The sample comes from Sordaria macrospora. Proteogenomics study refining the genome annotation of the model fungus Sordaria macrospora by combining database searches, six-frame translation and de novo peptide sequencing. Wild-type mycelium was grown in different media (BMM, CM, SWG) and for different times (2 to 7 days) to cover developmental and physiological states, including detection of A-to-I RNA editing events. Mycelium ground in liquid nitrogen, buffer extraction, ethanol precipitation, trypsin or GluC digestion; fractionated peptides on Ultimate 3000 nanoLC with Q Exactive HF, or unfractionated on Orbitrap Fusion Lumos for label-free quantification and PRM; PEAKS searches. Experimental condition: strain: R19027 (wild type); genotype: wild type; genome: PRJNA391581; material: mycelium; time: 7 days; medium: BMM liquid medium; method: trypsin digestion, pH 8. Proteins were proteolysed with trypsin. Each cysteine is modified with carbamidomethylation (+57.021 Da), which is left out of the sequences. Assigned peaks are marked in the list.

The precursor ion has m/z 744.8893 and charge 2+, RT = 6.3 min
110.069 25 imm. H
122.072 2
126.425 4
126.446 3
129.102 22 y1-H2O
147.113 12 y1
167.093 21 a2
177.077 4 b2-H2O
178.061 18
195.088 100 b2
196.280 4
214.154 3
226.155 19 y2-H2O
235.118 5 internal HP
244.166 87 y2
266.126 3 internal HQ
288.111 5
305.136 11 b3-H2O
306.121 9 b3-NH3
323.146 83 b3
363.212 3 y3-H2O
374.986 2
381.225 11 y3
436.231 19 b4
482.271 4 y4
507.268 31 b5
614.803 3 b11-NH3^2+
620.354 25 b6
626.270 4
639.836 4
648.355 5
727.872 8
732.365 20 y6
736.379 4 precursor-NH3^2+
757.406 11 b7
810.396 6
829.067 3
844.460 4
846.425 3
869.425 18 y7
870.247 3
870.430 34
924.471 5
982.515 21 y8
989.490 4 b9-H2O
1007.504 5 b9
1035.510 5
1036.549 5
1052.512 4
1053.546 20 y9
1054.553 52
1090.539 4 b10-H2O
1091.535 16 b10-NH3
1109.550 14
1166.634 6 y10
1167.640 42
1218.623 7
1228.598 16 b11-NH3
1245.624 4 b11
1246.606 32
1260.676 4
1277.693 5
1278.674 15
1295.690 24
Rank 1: GHQIALHSYTHPK [firm, 99%]
Modifications: none
Theoretical neutral mass: 1487.7633 Da
Protein: NodB homology domain-containing protein (SMACR_07191, A0A8S8ZTM7)
Protein positions: 647-659
Species: Sordaria macrospora
Measured neutral mass: 1487.764 Da
Order taken from the database: G1-H2, S8-Y9